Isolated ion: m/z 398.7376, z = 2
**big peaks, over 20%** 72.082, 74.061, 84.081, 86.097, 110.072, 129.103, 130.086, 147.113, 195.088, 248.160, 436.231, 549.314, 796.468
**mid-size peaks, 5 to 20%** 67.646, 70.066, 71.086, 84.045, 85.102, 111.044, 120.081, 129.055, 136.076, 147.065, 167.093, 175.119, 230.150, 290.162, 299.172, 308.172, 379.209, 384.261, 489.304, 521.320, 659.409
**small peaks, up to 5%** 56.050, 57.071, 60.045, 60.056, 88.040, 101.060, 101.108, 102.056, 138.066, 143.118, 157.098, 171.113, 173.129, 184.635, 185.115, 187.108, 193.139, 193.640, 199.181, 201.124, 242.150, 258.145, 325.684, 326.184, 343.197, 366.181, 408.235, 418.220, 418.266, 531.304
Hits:
1) QHLGLTK (0.80)
Measured neutral mass: 795.461 Da
Matched peaks:
y1	147.11
y2	248.16
y4	418.27
b3	379.21
b4	436.23
b5	549.31
b6^2	325.68
y1-18	129.10
y1-17	130.09
y2-18	230.15
y4-17^2	201.12
b4-18	418.22
b5-18	531.30
a4	408.24
a5	521.32
parent	796.47
int(LG-28)	143.12
int(LG)	171.11
int(HLG)	308.17
T immonium	74.06
Q-17 immonium	84.05
K-17 immonium	84.08
L/I immonium	86.10
K immonium	101.11
H immonium	110.07

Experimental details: The study covers Homo sapiens and Mus musculus. Pull-down study testing whether FILIP1 and other myotube proteins bind differently to two filamin C (FLNc) fragments. His-tagged FLNc domains 1-3 and domains 18-21 on Ni-NTA beads were used as bait in lysates of differentiated mouse C2 myotubes, with empty beads as control; one gel band per lane was analysed. Sample conditions: strain: C2 myotubes; material: myotube lysate pull-down eluate (gel band). Proteins were cut into peptides with trypsin. Instrument = Q Exactive. The software merged each recognised isotope cluster into one peak at charge 1.